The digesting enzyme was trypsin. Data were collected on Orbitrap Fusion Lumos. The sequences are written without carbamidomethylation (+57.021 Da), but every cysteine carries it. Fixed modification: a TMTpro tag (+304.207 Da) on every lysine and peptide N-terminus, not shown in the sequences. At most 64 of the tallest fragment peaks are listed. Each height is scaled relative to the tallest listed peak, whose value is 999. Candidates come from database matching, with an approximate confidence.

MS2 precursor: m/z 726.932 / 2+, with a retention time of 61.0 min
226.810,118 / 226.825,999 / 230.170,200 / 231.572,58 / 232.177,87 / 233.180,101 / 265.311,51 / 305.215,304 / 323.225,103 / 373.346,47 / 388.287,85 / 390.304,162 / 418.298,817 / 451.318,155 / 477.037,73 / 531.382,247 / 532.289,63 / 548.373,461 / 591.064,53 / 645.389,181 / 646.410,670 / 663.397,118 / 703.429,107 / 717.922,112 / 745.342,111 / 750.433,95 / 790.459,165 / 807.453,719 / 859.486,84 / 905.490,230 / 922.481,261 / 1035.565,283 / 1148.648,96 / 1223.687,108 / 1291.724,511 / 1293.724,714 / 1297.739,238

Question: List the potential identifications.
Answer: LLDGSS(+27.99)PK
Assignment confidence: 0.90

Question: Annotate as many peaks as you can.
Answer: 305.215 (whole tag) | 390.304 (a1) | 418.298 (b1) | 451.318 (y1) | 531.382 (b2) | 548.373 (y2) | 645.389 (y3-H2O) | 646.410 (b3) | 663.397 (y3) | 703.429 (b4) | 717.922 (parent-H2O²⁺) | 750.433 (y4) | 790.459 (b5) | 807.453 (y5) | 905.490 (b6) | 922.481 (y6) | 1035.565 (y7)

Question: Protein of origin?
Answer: Flagellin (fliC5, Q6H8R3), residues 137 to 144; number of other genes with the same peptide: 2.

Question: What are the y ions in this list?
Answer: y1, y2, y3, y4, y5, y6 and y7.

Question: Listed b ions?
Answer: b1, b2, b3, b4, b5 and b6.

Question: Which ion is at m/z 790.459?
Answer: The identity of the m/z 790.459 peak is b5: the first 5 residues (LLDGS), charge 1+.